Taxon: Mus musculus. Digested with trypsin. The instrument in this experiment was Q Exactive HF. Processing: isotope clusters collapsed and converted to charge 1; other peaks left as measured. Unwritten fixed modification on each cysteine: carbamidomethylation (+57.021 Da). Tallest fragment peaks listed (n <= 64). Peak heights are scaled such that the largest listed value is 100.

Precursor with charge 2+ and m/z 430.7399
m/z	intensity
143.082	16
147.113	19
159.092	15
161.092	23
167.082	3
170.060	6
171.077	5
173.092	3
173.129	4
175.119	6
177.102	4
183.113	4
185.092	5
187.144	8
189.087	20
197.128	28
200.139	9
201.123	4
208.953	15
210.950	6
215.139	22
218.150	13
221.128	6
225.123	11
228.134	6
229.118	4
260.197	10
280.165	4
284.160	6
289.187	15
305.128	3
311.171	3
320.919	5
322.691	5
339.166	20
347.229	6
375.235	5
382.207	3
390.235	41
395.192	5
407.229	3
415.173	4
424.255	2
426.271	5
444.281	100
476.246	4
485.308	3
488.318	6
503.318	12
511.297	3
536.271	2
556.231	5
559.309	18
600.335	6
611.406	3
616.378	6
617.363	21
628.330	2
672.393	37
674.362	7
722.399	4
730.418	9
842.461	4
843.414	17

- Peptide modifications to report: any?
  No reportable modification.

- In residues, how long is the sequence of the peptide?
  Its length is 8 residues.

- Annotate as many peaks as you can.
  147.113 -> y1 | 260.197 -> y2 | 347.229 -> y3 | 444.281 -> y4 | 559.309 -> y5 | 672.393 -> y6 | 189.087 -> b2 | 426.271 -> y4-18 | 171.077 -> b2-18 | 284.160 -> b3-18 | 161.092 -> a2

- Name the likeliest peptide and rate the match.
  STLDPSLK
Assignment confidence: 0.99

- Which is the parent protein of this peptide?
  Coiled-coil domain-containing protein 134 (Ccdc134, Q8C7V8), residues 26 to 33.

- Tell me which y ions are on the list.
  y1, y2, y3, y4, y5 and y6.

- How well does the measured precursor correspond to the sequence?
  Calculation gives m/z 430.7398, hence an error of +0.2 ppm.